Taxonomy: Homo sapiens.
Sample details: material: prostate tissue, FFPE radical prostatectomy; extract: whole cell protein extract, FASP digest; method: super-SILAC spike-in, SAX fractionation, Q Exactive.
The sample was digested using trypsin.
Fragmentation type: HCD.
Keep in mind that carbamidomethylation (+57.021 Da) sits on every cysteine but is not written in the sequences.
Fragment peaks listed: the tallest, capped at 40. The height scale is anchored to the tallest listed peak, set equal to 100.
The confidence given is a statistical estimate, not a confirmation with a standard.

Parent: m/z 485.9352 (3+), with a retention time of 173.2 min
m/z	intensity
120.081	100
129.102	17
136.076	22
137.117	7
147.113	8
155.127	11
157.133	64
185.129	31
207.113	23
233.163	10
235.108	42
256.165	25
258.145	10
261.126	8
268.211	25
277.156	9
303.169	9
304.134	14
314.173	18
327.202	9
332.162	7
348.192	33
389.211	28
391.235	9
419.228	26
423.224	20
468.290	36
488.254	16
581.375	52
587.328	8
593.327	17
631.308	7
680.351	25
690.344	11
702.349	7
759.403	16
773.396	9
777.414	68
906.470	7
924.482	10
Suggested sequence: AIAYLFPSGLFEK (99%)
Modifications: none | Precursor error: +1.9 ppm | Intensity explained: 69% | Taxon: Homo sapiens | Residues whose order the peaks leave open: A1-I2, P7-S8, G9-L10, F11-E12
Labelled peaks: [(120.081, "Imm-F"), (777.414, "y7+"), (157.133, "a2+"), (235.108, "internal AY"), (348.192, "internal IAY"), (185.129, "b2+"), (389.211, "y7++"), (419.228, "b4+"), (256.165, "b3+"), (207.113, "internal AY-CO"), (136.076, "Imm-Y"), (423.224, "y3+"), (593.327, "y5+"), (129.102, "y1-H2O+"), (759.403, "y7-H2O+"), (258.145, "y2-H2O+"), (924.482, "y8+"), (391.235, "a4+"), (277.156, "internal YL"), (147.113, "y1+"), (631.308, "internal PSGLFE"), (332.162, "internal FPS"), (906.470, "y8-H2O+")]